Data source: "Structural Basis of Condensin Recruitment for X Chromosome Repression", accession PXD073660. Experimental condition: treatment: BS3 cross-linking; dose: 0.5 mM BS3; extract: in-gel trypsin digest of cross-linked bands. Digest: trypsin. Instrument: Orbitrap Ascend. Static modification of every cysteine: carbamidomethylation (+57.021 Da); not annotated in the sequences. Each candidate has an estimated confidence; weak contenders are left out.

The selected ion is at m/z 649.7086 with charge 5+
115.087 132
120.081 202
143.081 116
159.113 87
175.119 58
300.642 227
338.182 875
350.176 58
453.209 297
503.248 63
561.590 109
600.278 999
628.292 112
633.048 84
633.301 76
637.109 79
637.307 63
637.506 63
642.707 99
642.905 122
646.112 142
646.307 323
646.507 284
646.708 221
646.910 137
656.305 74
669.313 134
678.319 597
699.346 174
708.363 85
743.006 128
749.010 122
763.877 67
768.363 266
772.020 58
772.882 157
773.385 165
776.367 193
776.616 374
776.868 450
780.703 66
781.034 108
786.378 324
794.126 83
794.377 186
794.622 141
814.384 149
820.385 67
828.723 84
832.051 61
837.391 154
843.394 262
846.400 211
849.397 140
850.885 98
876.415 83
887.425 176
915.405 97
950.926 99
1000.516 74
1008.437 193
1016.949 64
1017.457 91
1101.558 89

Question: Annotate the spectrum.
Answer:
175.119 y1
338.182 y2
453.209 y3
600.278 y4
300.642 y4++
699.346 y5
350.176 y5++
786.378 y6
887.425 y7
1000.516 y8
1101.558 y9
708.363 y12++
772.882 y13++
846.400 y14++
143.081 b2
678.319 b13++
850.885 b16++
915.405 b17++
950.926 b18++
1008.437 b19++
749.010 b21+++
820.385 b23+++
849.397 b24+++
768.363 y6-H2O
763.877 y13-H2O++
837.391 y14-H2O++
669.313 b13-H2O++
115.087 a2
646.112 precursor-H2O^5
646.307 precursor-NH3^5
120.081 imm F
646.507 precursor-NH3^5 isotope
646.708 precursor-NH3^5 2nd isotope
646.910 precursor-NH3^5 3rd isotope
773.385 y13++ isotope

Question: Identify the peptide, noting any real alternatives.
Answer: AADDRNETGRPATPTM(+15.99)EADKTLTSVFDYR 99%

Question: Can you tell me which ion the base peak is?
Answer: The peak at m/z 600.278 is assigned to y4, which represents the last 4 residues (FDYR), charge 1+.